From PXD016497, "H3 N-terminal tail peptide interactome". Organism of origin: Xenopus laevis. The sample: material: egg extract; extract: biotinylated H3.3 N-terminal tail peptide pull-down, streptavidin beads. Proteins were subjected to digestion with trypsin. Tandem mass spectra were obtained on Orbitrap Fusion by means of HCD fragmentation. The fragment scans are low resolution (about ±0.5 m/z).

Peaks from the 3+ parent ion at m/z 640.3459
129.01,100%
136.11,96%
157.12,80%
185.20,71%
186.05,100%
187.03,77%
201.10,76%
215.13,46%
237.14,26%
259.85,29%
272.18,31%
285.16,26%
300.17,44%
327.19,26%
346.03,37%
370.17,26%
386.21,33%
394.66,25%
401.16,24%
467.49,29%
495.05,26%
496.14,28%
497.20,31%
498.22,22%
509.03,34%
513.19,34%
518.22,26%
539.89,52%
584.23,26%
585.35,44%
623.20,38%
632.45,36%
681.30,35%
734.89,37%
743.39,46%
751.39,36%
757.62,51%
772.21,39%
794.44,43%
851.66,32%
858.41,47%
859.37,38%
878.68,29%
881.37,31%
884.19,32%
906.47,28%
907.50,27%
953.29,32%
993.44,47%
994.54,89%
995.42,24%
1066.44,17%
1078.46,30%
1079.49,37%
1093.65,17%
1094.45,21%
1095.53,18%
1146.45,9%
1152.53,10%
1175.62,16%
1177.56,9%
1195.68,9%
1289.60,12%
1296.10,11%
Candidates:
1. LASKPTQDGYDSAALLLR	near certain, 99%
Chemical formula: C84H139N23O28; Calculated mass: 1918.0160 Da; Mass error: -0.1 ppm; Matched intensity: 28%; Bonds covered: 9 of 17; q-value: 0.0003; Precursor neutral mass: 1918.016 Da; Residues whose order the peaks leave open: L1-A2, K4-P5, T6-D8, G9-Y10, A14-L15, L16-R18
Explained peaks: {"136.11": "imm. Y", "157.12": "a2 or y1-H2O", "201.10": "y3²⁺ or b4²⁺", "185.20": "b2", "539.89": "y10²⁺", "858.41": "y8", "743.39": "y7", "585.35": "y5", "632.45": "b12²⁺", "272.18": "b3", "497.20": "b5", "1078.46": "y10", "401.16": "y3"}